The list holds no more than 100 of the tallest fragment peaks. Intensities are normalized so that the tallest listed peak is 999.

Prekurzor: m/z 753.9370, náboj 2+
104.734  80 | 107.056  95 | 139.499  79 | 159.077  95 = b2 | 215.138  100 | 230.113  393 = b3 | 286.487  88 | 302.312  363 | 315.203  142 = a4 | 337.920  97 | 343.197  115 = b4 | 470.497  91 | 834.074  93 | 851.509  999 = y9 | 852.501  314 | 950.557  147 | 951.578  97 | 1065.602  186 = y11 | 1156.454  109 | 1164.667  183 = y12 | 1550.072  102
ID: TGAIVDVPVGPGVLGR
Est. probability: 0.90
Modified residues: none
Elemental formula: C67H115N19O20
Calculated monoisotopic mass: 1505.8566 Da
Matched intensity: 53%
Measured neutral mass: 1505.859 Da

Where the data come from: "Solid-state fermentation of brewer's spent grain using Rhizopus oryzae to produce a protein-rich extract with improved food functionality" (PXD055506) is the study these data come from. Organisms in this study: Hordeum vulgare and Rhizopus arrhizus. Conditions of this sample: treatment: solid-state fermentation with Rhizopus oryzae; material: brewer's spent grain. Digested with trypsin. Instrument used: Q Exactive HF. Fragmentation used: HCD.